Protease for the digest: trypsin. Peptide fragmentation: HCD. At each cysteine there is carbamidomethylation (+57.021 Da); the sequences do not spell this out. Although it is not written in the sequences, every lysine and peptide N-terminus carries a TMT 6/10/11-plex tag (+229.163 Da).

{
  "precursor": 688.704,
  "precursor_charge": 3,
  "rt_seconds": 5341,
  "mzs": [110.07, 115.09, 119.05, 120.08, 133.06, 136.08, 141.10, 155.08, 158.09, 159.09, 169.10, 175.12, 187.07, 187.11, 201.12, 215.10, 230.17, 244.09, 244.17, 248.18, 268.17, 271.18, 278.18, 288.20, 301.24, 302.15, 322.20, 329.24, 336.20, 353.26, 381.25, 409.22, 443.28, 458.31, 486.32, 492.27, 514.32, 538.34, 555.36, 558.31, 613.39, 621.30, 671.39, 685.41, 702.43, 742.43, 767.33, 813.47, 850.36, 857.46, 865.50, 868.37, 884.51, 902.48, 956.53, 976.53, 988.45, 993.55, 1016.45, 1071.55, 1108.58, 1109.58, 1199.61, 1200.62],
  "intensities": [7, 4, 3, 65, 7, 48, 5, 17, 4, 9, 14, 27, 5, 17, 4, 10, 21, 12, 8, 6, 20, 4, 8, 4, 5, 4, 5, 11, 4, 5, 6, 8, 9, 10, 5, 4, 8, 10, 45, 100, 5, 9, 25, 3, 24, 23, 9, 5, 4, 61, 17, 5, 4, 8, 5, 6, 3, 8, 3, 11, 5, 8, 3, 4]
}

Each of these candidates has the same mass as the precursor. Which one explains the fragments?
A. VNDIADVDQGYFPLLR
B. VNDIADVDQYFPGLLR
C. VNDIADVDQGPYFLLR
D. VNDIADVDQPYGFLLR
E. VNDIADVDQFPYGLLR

B

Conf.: very strong, 99%
Ion assignments:
y1: 175.12
y2: 288.20
y4: 458.31
y5: 555.36
y5^2: 278.18
y6: 702.43
y7: 865.50
y8: 993.55
y9: 1108.58
b1: 329.24
b2: 443.28
b3: 558.31
b4: 671.39
b5: 742.43
b6: 857.46
b7: 956.53
b8: 1071.55
b9: 1199.61
y1-NH3: 158.09
y2-NH3: 271.18
y5-NH3: 538.34
y6-NH3: 685.41
y8-NH3: 976.53
a1: 301.24
PG internal: 155.08
AD internal: 187.07
DV-CO internal: 187.11
DV internal: 215.10
DQ internal: 244.09
PGL internal: 268.17
FPG internal: 302.15
PGLL internal: 381.25
immonium F: 120.08
immonium Y: 136.08
tag ion: 230.17
b9 iso1: 1200.62